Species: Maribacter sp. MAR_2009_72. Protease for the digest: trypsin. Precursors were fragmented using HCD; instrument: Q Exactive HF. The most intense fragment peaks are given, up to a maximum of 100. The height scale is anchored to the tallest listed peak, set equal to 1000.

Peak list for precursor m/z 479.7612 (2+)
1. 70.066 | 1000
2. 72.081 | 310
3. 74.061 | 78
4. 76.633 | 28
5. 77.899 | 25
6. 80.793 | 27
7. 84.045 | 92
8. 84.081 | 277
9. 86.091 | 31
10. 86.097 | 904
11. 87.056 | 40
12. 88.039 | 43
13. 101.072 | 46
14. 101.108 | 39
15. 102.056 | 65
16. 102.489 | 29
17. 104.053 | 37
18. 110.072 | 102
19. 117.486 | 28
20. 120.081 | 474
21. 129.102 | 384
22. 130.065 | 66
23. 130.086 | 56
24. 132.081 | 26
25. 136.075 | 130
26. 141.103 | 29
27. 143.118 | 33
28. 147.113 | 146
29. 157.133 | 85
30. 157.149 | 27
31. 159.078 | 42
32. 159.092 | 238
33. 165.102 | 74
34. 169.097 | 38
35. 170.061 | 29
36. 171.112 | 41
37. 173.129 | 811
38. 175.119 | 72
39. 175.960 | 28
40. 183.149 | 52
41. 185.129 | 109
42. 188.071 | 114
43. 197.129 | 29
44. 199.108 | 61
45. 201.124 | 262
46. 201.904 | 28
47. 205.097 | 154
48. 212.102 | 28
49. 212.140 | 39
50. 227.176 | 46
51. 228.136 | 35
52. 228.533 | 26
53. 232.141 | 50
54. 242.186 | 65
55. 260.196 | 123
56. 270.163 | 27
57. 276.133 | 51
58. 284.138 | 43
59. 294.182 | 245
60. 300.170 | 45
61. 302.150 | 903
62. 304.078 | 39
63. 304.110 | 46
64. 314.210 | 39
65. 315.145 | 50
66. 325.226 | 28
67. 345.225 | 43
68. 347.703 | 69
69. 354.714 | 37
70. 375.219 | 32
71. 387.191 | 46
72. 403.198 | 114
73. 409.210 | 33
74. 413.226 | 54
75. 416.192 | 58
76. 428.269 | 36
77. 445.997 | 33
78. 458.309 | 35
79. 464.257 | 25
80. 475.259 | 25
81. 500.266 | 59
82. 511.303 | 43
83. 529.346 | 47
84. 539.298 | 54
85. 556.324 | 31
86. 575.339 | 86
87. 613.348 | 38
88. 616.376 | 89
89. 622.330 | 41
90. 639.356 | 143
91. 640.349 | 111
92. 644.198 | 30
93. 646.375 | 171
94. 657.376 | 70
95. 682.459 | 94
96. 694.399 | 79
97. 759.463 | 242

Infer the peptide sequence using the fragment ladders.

Precursor record: m/z 479.7612 | charge 2+ | neutral mass 957.508 Da.

Reading the y ions from the C-terminus, with water plus a proton (19.018) as the start:
y1 205.097: +186.079 = W
y2 302.150: +97.053 = P
y3 403.198: +101.048 = T
Going from the last y ion to the whole peptide (MH+): 555.32 = an unresolved gap

From the N-terminus, the b series, with one proton (1.007) as its origin:
b2 242.186: +241.179 = perhaps K + L/I (order unknown)
b3 428.269: +186.083 = W
b4 556.324: +128.055 = Q
b5 657.376: +101.052 = T
The whole peptide (MH+ - H2O) lies 283.13 above the last b ion, matching perhaps P + W (order unknown)

Partial sequence: {241.179}WQTPW.

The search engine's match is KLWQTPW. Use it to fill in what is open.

KL weighs 241.179, for the gap of 241.179.
Peptide mass: 957.507 Da (calculated).

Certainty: fairly high
Ions assigned:
y1: 205.097
y2: 302.150
y3: 403.198
b2: 242.186
b3: 428.269
b4: 556.324
b5: 657.376
y2-18: 284.138
b4-17: 539.298
b5-18: 639.356
b5-17: 640.349
a1: 101.108
WQT internal: 416.192
immonium P: 70.066
immonium T: 74.061
immonium Q-17: 84.045
immonium K-17: 84.081
immonium L/I: 86.097
immonium Q: 101.072
immonium W: 159.092